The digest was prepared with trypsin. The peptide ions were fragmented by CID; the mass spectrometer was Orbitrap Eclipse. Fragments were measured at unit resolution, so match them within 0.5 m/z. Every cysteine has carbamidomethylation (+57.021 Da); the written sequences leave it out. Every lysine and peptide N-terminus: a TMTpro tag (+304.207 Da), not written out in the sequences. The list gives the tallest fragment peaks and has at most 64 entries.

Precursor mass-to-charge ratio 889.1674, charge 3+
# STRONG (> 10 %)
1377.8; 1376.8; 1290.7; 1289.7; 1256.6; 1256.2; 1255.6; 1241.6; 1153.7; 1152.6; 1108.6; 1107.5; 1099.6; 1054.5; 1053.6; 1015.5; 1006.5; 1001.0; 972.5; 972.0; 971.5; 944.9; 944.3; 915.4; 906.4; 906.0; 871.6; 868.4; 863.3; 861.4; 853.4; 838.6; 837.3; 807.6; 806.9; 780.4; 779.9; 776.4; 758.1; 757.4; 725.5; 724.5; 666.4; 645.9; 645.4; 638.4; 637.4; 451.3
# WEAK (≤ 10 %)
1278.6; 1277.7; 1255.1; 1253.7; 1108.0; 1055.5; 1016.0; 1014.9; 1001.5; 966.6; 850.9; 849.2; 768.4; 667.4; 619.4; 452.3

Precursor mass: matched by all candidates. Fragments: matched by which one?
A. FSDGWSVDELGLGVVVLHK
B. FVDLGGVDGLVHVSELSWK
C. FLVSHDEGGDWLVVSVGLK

Result: B, FVDLGGVDGLVHVSELSWK. Ion types: b and y; matched: 6 for A, 23 for B and 7 for C.

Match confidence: 99%
Peak assignments: 451.3 y1, 637.4 y2, 724.5 y3, 966.6 y5, 1053.6 y6, 1152.6 y7, 1289.7 y8, 645.4 y8²⁺, 779.9 y11²⁺, 944.3 y15²⁺, 1001.0 y16²⁺, 452.3 b1, 666.4 b3, 1277.7 b10, 1376.8 b11, 757.4 b12²⁺, 806.9 b13²⁺, 850.9 b14²⁺, 972.0 b16²⁺, 1015.5 b17²⁺, 619.4 y2-H2O, 906.0 b15-H2O²⁺, 915.4 y14²⁺ or b15²⁺, 1107.5 b8 or y18²⁺, 667.4 b3 M+1, 725.5 y3 M+1, 1054.5 y6 M+1, 1153.7 y7 M+1, 1278.6 b10 M+1